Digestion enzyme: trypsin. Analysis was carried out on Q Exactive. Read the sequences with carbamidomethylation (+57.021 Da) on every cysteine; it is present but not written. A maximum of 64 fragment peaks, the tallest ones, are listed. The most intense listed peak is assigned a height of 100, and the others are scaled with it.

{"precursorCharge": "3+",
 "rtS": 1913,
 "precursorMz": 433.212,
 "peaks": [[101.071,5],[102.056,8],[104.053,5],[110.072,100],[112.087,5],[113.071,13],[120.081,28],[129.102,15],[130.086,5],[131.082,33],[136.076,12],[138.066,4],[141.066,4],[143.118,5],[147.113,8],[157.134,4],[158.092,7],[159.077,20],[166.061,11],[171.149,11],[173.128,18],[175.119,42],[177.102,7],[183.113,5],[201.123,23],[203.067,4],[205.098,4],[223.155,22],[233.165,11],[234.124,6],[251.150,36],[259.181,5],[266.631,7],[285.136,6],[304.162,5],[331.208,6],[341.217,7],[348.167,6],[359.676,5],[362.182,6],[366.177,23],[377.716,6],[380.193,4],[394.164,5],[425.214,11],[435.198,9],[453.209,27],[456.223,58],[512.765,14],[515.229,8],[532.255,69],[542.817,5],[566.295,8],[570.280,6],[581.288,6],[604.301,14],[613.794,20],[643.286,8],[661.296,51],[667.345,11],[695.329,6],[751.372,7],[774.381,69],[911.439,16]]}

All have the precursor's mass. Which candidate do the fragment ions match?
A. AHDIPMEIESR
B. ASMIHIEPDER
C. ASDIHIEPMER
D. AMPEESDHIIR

Answer: C

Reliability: 99%
Labelled peaks:
imm. E: 102.056
imm. M: 104.053
imm. H: 110.072
imm. R-NH3: 112.087
a2: 131.082
b2-H2O: 141.066
y1-NH3: 158.092
b2: 159.077
y1: 175.119
SD internal: 203.067
IH-CO internal: 223.155
IH internal: 251.150
y4++: 266.631
y2: 304.162
HIE-H2O internal: 362.182
DIH internal: 366.177
HIE internal: 380.193
y3: 435.198
SDIH internal: 453.209
y7++: 456.223
y8++: 512.765
y4-NH3: 515.229
y4: 532.255
y9++: 570.280
y10++: 613.794
y5-H2O: 643.286
y5: 661.296
y6: 774.381
y7: 911.439